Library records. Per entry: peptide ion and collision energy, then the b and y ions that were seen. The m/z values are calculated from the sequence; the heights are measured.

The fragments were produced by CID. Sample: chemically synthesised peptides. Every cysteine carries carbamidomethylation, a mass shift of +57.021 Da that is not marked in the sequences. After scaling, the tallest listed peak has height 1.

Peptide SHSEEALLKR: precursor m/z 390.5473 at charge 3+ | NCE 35
152.111,0.010 = y2^2+
175.119,0.040 = y1
225.098,0.260 = b2
265.195,0.050 = y4^2+
300.713,0.310 = y5^2+
303.214,0.090 = y2
312.130,0.030 = b3
365.235,0.080 = y6^2+
416.298,0.210 = y3
429.756,0.080 = y7^2+
441.173,0.020 = b4
473.272,1.000 = y8^2+
529.382,0.070 = y4
541.801,0.010 = y9^2+
570.215,0.090 = b5
600.419,0.030 = y5
641.253,0.070 = b6
729.462,0.030 = y6
754.337,0.020 = b7

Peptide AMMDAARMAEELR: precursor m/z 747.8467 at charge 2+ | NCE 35
288.203,0.510 = y2
417.246,0.190 = y3
488.256,0.020 = y8^2+
520.189,0.040 = b5
523.774,0.990 = y9^2+
546.288,0.070 = y4
581.288,0.040 = y10^2+
591.227,0.010 = b6
604.249,0.020 = b11^2+
617.325,0.120 = y5
646.808,0.080 = y11^2+
660.791,0.030 = b12^2+
712.328,0.040 = y12^2+
878.368,0.030 = b8
949.405,0.080 = b9
975.504,0.010 = y8
1046.541,0.010 = y9
1078.448,0.440 = b10
1207.490,1.000 = b11
1292.609,0.030 = y11
1320.574,0.180 = b12

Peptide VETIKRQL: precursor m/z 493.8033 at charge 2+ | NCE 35
229.118,0.160 = b2
260.160,0.010 = y2
272.682,0.020 = y4^2+
286.176,0.010 = b5^2+
329.224,0.010 = y5^2+
330.166,0.130 = b3
379.748,1.000 = y6^2+
416.262,0.210 = y3
428.256,0.140 = b7^2+
443.250,0.020 = b4
444.269,0.280 = y7^2+
544.357,0.360 = y4
657.441,0.170 = y5
727.446,0.060 = b6
758.488,0.410 = y6
887.531,0.020 = y7

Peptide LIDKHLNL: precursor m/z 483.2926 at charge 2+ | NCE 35
227.175,0.192 = b2
246.145,0.128 = y2
248.648,0.021 = y4^2+
342.202,0.085 = b3
359.229,0.085 = y3
360.724,0.043 = b6^2+
370.208,0.128 = y6^2+
417.745,0.830 = b7^2+
426.751,1.000 = y7^2+
470.297,0.043 = b4
496.288,0.064 = y4
607.356,0.043 = b5
624.383,0.128 = y5
720.440,0.298 = b6
739.410,0.894 = y6
834.483,0.043 = b7
852.494,0.043 = y7

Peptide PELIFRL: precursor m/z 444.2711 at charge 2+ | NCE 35
227.103,0.520 = b2
288.203,0.030 = y2
331.223,0.010 = y5^2+
340.187,0.290 = b3
378.724,0.180 = b6^2+
435.271,0.620 = y3
453.271,0.030 = b4
548.355,0.410 = y4
600.339,0.020 = b5
661.440,1.000 = y5
756.440,0.020 = b6
790.482,0.160 = y6

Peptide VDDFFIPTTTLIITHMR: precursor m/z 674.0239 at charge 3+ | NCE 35
215.103,0.030 = b2
330.130,0.100 = b3
477.198,0.060 = b4
544.266,0.010 = y4
624.266,0.080 = b5
642.361,0.600 = y11^2+
698.903,0.600 = y12^2+
737.350,0.070 = b6
772.437,1.000 = y13^2+
845.971,0.280 = y14^2+
903.485,0.730 = y15^2+
960.998,0.180 = y16^2+
1283.714,0.020 = y11

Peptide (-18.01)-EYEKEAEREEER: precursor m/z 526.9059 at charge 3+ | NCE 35
175.119,0.170 = y1
275.103,0.080 = b2
304.162,0.730 = y2
359.678,0.260 = y5^2+
404.145,0.040 = b3
424.199,0.110 = y6^2+
433.204,0.110 = y3
459.717,1.000 = y7^2+
509.235,0.110 = b8^2+
532.240,0.030 = b4
562.247,0.140 = y4
573.757,0.080 = b9^2+
588.286,0.640 = y9^2+
638.278,0.280 = b10^2+
652.807,0.330 = y10^2+
661.283,0.180 = b5
702.799,0.130 = b11^2+
732.320,0.030 = b6
861.362,0.030 = b7

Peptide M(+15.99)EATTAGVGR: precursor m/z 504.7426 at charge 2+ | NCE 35
175.119,0.020 = y1
232.140,0.320 = y2
277.085,0.470 = b2
331.209,0.090 = y3
348.122,0.560 = b3
388.230,0.480 = y4
431.225,0.090 = y9^2+
449.170,0.230 = b4
459.267,0.330 = y5
550.218,0.040 = b5
560.315,0.460 = y6
621.255,0.100 = b6
661.363,1.000 = y7
678.276,0.030 = b7
732.400,0.860 = y8
777.345,0.110 = b8
834.366,0.020 = b9
861.442,0.050 = y9

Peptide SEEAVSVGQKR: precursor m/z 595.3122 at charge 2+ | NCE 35
175.119,0.020 = y1
217.082,0.140 = b2
303.214,0.050 = y2
337.701,0.020 = y6^2+
346.124,0.100 = b3
387.235,0.040 = y7^2+
417.162,0.240 = b4
422.754,0.150 = y8^2+
431.272,0.050 = y3
487.275,0.350 = y9^2+
488.294,0.550 = y4
516.230,0.110 = b5
551.796,0.050 = y10^2+
587.362,0.220 = y5
603.262,0.020 = b6
674.394,1.000 = y6
702.330,0.010 = b7
773.463,0.340 = y7
844.500,0.180 = y8
887.411,0.030 = b9
973.543,0.100 = y9
1015.505,0.020 = b10

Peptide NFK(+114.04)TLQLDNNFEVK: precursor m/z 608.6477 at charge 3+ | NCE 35
246.181,0.030 = y2
261.650,0.010 = y4^2+
262.119,0.080 = b2
359.698,0.010 = b5^2+
375.224,0.030 = y3
375.693,0.010 = y6^2+
423.727,0.040 = b6^2+
433.206,0.030 = y7^2+
480.269,0.070 = b7^2+
489.748,0.160 = y8^2+
504.257,0.080 = b3
522.292,0.030 = y4
537.783,0.110 = b8^2+
553.777,0.110 = y9^2+
594.804,0.040 = b9^2+
636.335,0.040 = y5
651.826,0.030 = b10^2+
660.843,0.120 = y11^2+
718.388,0.060 = b5
725.360,0.020 = b11^2+
750.378,0.090 = y6
781.912,1.000 = y12^2+
789.881,0.060 = b12^2+
839.415,0.080 = b13^2+
846.447,0.090 = b6
855.446,0.050 = y13^2+
865.405,0.190 = y7
959.531,0.020 = b7
978.489,0.130 = y8
1106.548,0.010 = y9

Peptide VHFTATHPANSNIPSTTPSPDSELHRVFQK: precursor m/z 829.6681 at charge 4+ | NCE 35
384.203,0.020 = b3
538.767,0.010 = b10^2+
572.317,0.020 = y9^2+
582.283,0.020 = b11^2+
625.311,0.020 = b18^3+
639.305,0.190 = b12^2+
642.662,0.170 = y17^3+
678.357,0.030 = y11^2+
680.357,0.010 = y18^3+
686.673,0.050 = b20^3+
695.847,0.430 = b13^2+
744.373,0.010 = b14^2+
754.026,0.020 = b22^3+
770.399,0.110 = y13^2+
787.889,0.010 = b15^2+
794.394,0.040 = b7
797.040,0.030 = b23^3+
809.075,0.010 = y22^3+
814.468,0.020 = y6
820.923,0.040 = y14^2+
841.426,0.020 = y23^3+
871.447,0.020 = y15^2+
880.421,0.010 = b25^3+
887.112,0.010 = y24^3+
888.937,0.010 = b17^2+
891.447,0.010 = b8
914.963,0.050 = y16^2+
920.795,0.020 = y25^3+
944.474,0.020 = y26^3+
963.489,1.000 = y17^2+
965.478,0.140 = b27^3+
978.156,0.060 = y27^3+
1020.031,0.020 = y18^2+
1027.179,0.280 = y28^3+
1029.506,0.020 = b20^2+
1177.590,0.020 = y21^2+
1261.635,0.030 = y23^2+
1277.602,0.010 = b12
1390.686,0.040 = b13

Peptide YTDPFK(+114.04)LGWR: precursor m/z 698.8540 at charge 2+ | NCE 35
265.118,0.040 = b2
361.198,0.080 = y2
380.145,0.090 = b3
418.220,0.360 = y3
460.759,0.070 = y6^2+
477.198,0.020 = b4
509.285,1.000 = y7^2+
531.304,0.430 = y4
566.799,0.720 = y8^2+
611.798,0.010 = b9^2+
617.322,0.140 = y9^2+
624.266,0.060 = b5
773.442,0.140 = y5
866.404,0.160 = b6
920.510,0.060 = y6
979.488,0.170 = b7
1017.563,0.560 = y7
1036.510,0.050 = b8
1132.590,0.200 = y8
1222.589,0.050 = b9